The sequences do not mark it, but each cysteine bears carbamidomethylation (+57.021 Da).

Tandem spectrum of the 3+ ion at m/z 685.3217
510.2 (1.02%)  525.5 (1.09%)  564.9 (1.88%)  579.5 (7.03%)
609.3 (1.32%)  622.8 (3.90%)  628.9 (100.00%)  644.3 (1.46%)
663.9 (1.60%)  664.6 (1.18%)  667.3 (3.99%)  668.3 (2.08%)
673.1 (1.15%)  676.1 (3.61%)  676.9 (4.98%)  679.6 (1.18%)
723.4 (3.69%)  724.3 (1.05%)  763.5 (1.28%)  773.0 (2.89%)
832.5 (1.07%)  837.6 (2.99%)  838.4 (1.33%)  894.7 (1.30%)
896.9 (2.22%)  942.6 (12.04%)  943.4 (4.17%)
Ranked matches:
* GLPLEVSAEDHM[Oxidation]DDGSPIR (good)
PTMs: oxidation on M12; Elemental formula: C85H136N24O33S; Monoisotopic mass: 2052.9422 Da; Precursor error: +0.5 ppm; Protein: 5-oxoprolinase, ATP-hydrolysing (OPLAH, A0A9L0RMX3); Location: 1237-1255; Taxon: Equus caballus; Observed mass: 2052.943 Da
Ions assigned:
628.9  y17³⁺
723.4  y13²⁺
773.0  y14²⁺
837.6  y15²⁺
942.6  y17²⁺

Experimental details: The biological material was derived from Equus caballus. enzyme=trypsin. The spectra were recorded on Orbitrap Fusion. Low-resolution MS/MS; allow 0.5 m/z on fragment masses.